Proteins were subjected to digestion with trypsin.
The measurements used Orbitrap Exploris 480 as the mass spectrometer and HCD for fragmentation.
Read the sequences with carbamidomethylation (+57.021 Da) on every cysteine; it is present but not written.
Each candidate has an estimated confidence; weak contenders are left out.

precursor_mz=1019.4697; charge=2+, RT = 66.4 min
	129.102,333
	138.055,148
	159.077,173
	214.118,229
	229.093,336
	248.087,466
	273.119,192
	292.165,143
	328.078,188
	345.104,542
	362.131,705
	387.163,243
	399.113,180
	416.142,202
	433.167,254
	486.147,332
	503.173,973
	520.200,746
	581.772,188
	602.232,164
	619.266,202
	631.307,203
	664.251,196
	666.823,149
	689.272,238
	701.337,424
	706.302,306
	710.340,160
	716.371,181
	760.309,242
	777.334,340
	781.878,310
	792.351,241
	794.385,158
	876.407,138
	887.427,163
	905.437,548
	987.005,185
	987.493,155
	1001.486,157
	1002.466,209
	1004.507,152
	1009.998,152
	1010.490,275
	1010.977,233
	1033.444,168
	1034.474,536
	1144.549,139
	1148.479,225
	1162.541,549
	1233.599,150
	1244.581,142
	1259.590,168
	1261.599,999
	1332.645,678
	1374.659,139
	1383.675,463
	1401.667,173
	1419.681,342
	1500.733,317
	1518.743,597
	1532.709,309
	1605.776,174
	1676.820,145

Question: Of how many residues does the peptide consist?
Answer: Residue count: 19.

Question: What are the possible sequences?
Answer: VGDNYDKIEQVASVSANND
Chance of being right: 99%

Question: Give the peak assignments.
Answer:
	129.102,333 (a2)
	138.055,148 (?)
	159.077,173 (int(AS))
	214.118,229 (?)
	229.093,336 (int(NN))
	248.087,466 (y2)
	273.119,192 (int(SAN))
	292.165,143 (?)
	328.078,188 (?)
	345.104,542 (y3-NH3)
	362.131,705 (y3)
	387.163,243 (int(SANN))
	399.113,180 (?)
	416.142,202 (y4-NH3)
	433.167,254 (y4)
	486.147,332 (?)
	503.173,973 (y5-NH3)
	520.200,746 (y5)
	581.772,188 (b10 2+)
	602.232,164 (y6-NH3)
	619.266,202 (y6)
	631.307,203 (b11 2+)
	664.251,196 (b6)
	666.823,149 (b12 2+)
	689.272,238 (y7-NH3)
	701.337,424 (b13-H2O 2+)
	706.302,306 (y7)
	710.340,160 (b13 2+)
	716.371,181 (?)
	760.309,242 (y8-NH3)
	777.334,340 (y8)
	781.878,310 (?)
	792.351,241 (b7)
	794.385,158 (b15-H2O 2+)
	876.407,138 (y9)
	887.427,163 (b8-H2O)
	905.437,548 (b8)
	987.005,185 (?)
	987.493,155 (?)
	1001.486,157 (?)
	1002.466,209 (?)
	1004.507,152 (?)
	1009.998,152 (?)
	1010.490,275 (?)
	1010.977,233 (?)
	1033.444,168 (?)
	1034.474,536 (b9)
	1144.549,139 (?)
	1148.479,225 (?)
	1162.541,549 (b10)
	1233.599,150 (?)
	1244.581,142 (b11-NH3)
	1259.590,168 (?)
	1261.599,999 (b11)
	1332.645,678 (b12)
	1374.659,139 (?)
	1383.675,463 (?)
	1401.667,173 (b13-H2O)
	1419.681,342 (b13)
	1500.733,317 (b14-H2O)
	1518.743,597 (b14)
	1532.709,309 (?)
	1605.776,174 (b15)
	1676.820,145 (b16)

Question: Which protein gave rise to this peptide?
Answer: Chaperonin GroEL (groL, A0A414L7M1, Bacteroides intestinalis), residues 137 to 155; number of other genes with the same peptide: 1.

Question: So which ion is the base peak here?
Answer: Assignment for m/z 1261.599: b11, i.e. the first 11 residues (VGDNYDKIEQV), charge 1+.

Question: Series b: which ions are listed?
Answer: b6, b7, b8, b9, b10, b11, b12, b13, b14, b15 and b16.

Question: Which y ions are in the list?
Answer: y2, y3, y4, y5, y6, y7, y8 and y9.